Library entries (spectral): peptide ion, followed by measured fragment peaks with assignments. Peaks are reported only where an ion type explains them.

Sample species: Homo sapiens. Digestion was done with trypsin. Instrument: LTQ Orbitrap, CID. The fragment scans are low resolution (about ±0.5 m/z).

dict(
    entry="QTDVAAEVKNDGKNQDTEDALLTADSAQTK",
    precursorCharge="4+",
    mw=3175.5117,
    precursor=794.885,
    mass=[376.19, 447.27, 448.23, 534.34, 535.35, 569.28, 649.35, 650.41, 720.43, 721.38, 748.74, 786.35, 803.51, 804.46, 820.15, 821.44, 822.50, 916.53, 934.56, 935.54, 977.46, 1047.65, 1122.29],
    height=[12.4, 20.5, 7.0, 22.3, 7.1, 2.7, 88.8, 27.5, 79.9, 34.3, 22.4, 25.1, 12.1, 8.0, 18.3, 100.0, 44.0, 9.5, 30.2, 16.7, 15.8, 3.8, 20.5],
    label=["y3", "y4", "y4 isotope", "y5", "y5 isotope", "b6-NH3", "y6", "y6 isotope", "y7", "y7 isotope", "b21+++", "b22+++ or a8", "y8-H2O", "y8-H2O isotope", "b23+++", "y8", "y8 isotope", "y9-H2O", "y9", "y9 isotope", "b28+++ or y28-H2O+++", "y10", "b21++"]
)
Confidence: 98%